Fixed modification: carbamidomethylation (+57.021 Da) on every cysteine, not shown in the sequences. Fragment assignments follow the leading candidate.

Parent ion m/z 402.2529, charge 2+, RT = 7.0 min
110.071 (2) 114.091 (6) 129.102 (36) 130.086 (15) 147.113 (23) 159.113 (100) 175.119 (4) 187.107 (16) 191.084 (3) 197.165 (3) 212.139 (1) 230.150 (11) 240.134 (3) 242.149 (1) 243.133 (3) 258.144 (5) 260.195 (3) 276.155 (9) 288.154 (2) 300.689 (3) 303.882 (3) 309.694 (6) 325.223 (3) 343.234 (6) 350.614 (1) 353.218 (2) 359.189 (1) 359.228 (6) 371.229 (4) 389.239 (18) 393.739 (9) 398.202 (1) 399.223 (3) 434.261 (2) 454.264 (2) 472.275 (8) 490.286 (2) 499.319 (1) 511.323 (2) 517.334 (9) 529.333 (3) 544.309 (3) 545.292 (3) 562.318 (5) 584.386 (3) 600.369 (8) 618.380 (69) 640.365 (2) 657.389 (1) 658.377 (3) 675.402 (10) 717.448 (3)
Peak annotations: y1 (147.11); y2 (276.16); y5 (562.32); y6 (675.40); b3 (343.23); b6 (657.39); y1-H2O (129.10); y1-NH3 (130.09); y2-H2O (258.14); y5-H2O (544.31); y5-NH3 (545.29); y6-NH3 (658.38); b3-H2O (325.22); b5-NH3 (511.32); b6-NH3 (640.37); precursor-NH3++ (393.74)
Ranking: {"KITGKEK": "80%", "something unlisted": "20%"}
Likely co-fragmented peptide: SVTKLEK (2+, m/z 402.74): b2 (187.11); b3 (288.15); y3 (389.24); y4 (517.33); b5 (529.33); y5 (618.38); y6 (717.45)

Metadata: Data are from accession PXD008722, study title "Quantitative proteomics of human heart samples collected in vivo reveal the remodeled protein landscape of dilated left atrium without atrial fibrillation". The material is from Homo sapiens. Digestion enzyme: trypsin. Spectra from Q Exactive, fragmentation method HCD.